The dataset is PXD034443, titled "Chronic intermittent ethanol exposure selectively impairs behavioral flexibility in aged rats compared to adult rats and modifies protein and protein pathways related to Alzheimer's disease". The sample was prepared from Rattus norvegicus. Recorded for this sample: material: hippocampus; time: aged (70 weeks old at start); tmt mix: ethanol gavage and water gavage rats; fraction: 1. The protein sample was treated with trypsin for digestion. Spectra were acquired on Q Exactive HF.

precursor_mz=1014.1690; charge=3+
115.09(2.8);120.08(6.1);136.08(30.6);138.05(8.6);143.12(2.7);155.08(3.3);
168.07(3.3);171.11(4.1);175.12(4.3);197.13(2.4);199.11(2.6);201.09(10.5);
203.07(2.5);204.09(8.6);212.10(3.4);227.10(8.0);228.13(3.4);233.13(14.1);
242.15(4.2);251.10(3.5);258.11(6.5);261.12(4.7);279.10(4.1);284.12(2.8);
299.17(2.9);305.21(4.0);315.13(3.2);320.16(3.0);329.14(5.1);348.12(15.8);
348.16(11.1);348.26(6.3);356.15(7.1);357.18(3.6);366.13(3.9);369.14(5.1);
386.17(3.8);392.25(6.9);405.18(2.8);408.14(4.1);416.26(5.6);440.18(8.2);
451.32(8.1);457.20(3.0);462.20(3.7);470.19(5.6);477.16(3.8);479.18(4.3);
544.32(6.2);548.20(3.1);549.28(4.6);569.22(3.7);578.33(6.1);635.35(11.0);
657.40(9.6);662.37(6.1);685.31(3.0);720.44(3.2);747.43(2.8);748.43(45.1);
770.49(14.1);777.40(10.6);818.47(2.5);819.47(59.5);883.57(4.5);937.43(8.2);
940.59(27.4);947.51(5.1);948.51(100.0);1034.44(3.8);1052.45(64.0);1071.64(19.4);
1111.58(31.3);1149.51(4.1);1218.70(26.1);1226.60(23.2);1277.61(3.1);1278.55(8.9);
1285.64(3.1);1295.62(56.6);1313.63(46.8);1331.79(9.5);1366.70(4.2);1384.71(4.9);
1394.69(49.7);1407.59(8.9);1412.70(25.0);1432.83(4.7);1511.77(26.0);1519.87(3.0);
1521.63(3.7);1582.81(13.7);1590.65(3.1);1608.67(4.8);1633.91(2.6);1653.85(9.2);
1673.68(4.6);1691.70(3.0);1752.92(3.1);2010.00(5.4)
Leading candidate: (tmtpro)-EDLDC(cam)DPEENSTLFMGILIQGLAR, confident, 99%
Intensity explained: 33%
Organism: Rattus norvegicus
Observed mass: 3039.485 Da
Fragment assignments:
120.08,immonium F
175.12,y1
242.15,internal-GLA
299.17,internal-IQG
305.21,cleaved tag
356.15,internal-PEE
416.26,y4
470.19,internal-PEEN
544.32,y5
549.28,b2
657.40,y6
662.37,b3
770.49,y7
777.40,b4
883.57,y8
937.43,b5
940.59,y9
1034.44,b6-H2O
1052.45,b6
1071.64,y10
1149.51,b7
1218.70,y11
1278.55,b8
1295.62,y23-NH3++
1331.79,y12
1407.59,b9
1432.83,y13
1519.87,y14
1521.63,b10
1590.65,b11-H2O
1608.67,b11
1633.91,y15
1691.70,b12-H2O